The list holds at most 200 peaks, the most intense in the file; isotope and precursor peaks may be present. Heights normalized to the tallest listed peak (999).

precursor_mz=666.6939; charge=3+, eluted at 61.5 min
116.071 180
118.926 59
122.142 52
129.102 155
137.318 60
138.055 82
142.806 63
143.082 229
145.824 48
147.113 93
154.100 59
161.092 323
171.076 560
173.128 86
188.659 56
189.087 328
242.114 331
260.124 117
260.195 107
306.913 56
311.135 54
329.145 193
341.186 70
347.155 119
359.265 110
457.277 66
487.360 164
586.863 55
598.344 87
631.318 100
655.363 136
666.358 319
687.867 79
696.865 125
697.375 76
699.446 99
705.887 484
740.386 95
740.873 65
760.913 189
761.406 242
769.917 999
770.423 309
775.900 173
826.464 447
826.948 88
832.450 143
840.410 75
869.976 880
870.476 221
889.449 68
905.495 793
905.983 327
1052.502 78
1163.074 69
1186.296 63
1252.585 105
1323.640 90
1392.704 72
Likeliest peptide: STASIQTNERPNPDKVLK
Assignment confidence: 99%
Mods: none
Theoretical neutral mass: 1997.0542 Da
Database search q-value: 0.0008
Neutral mass: 1997.060 Da
Peptide ends: one end was not made by the enzyme
Peak labels:
  147.113 y_1+ +K
  260.195 y_2+ +L
  359.265 y_3+ +V
  487.360 y_4+ +K
  699.446 y_6+ +PD
  598.344 y_10++
  655.363 y_11++ +N
  705.887 y_12++ +T
  769.917 y_13++ +Q
  826.464 y_14++ +I
  869.976 y_15++ +S
  905.495 y_16++ +A
  189.087 b_2+ +ST
  260.124 b_3+ +A
  347.155 b_4+ +S
  129.102 y_1-H2O+
  697.375 y_12-NH3++
  760.913 y_13-H2O++
  761.406 y_13-NH3++
  171.076 b_2-H2O+
  242.114 b_3-H2O+
  329.145 b_4-H2O+
  161.092 a_2+
  770.423 y_13++ 13C
  870.476 y_15++ 13C

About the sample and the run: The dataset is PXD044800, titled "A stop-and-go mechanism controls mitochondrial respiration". The analysed material came from Saccharomyces cerevisiae. Proteins were subjected to digestion with trypsin. Spectrometer: Orbitrap Exploris 480.